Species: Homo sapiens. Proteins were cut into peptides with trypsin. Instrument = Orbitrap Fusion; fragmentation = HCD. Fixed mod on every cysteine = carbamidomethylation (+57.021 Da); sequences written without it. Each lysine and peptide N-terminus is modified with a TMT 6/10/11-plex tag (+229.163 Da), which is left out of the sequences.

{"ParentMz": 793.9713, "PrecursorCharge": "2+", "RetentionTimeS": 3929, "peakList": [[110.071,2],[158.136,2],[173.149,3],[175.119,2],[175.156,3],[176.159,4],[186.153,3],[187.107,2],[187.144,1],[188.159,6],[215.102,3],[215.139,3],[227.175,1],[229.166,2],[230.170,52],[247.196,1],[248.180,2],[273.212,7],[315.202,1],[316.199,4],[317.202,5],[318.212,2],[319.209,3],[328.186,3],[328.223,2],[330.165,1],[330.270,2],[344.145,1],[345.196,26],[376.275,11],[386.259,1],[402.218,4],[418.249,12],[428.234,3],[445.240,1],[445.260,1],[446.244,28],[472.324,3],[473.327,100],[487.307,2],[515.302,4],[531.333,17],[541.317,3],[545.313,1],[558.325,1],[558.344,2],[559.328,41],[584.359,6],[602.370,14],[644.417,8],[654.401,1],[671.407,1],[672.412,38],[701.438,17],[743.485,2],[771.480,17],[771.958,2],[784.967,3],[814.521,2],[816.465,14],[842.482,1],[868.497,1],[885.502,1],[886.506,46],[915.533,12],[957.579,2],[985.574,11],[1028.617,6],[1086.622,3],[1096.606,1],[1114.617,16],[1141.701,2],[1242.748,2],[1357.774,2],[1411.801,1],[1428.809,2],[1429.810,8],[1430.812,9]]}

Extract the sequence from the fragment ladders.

With a charge of 2+, the precursor at m/z 793.9713 amounts to 1585.928 Da as a neutral molecule.

Series: y; read from: C-terminus; start: water plus a proton (19.018):
y1 376.275: +357.257 = K(+229.16)
y2 473.327: +97.052 = P
y3 602.370: +129.043 = E
y4 701.438: +99.068 = V
y5 816.465: +115.027 = D
y6 915.533: +99.068 = V
y7 1028.617: +113.084 = L/I
y8 1141.701: +113.084 = L/I
y9 1242.748: +101.047 = T
From the last y ion to the whole peptide (MH+): 344.19 = D with the terminal +229.16

b series read N-terminus first; origin at a proton (1.007):
b1 345.196: +344.189 = D with the terminal +229.16
b2 446.244: +101.048 = T
b3 559.328: +113.084 = L/I
b4 672.412: +113.084 = L/I
b5 771.480: +99.068 = V
b6 886.506: +115.026 = D
b7 985.574: +99.068 = V
b8 1114.617: +129.043 = E
Last b ion to MH+ minus water: 454.31 = a gap that could be K(+229.16) + P

This spectrum was matched to DTLLVDVEPK, which has a computed mass of 1585.933 Da. Telling L from I takes more than these masses.

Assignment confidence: 99%
Assigned peaks:
- y_2, 473.33
- cleaved tag, 230.17
- b_6, 886.51
- b_3, 559.33
- b_4, 672.41
- b_2, 446.24
- b_1, 345.20
- b_5, 771.48
- y_4, 701.44
- a_3, 531.33
- b_8, 1114.62
- y_5, 816.47
- y_3, 602.37
- a_2, 418.25
- y_6, 915.53
- b_7, 985.57
- y_1, 376.28
- a_4, 644.42
- y_7, 1028.62
- y_3-H2O, 584.36
- a_1, 317.20
- p-H2O^2, 784.97
- b_3-H2O, 541.32
- internal TL, 215.14
- b_2-H2O, 428.23
- a_8, 1086.62
- internal LVD, 328.19
- internal VD, 215.10
- internal TLL, 328.22
- a_7, 957.58
- a_5, 743.49
- y_8, 1141.70
- y_9, 1242.75
- internal VD-CO, 187.11
- internal LL, 227.18
- b_6-H2O, 868.50
- internal TL-CO, 187.14
- b_4-H2O, 654.40
- b_8-H2O, 1096.61
- internal DVE, 344.15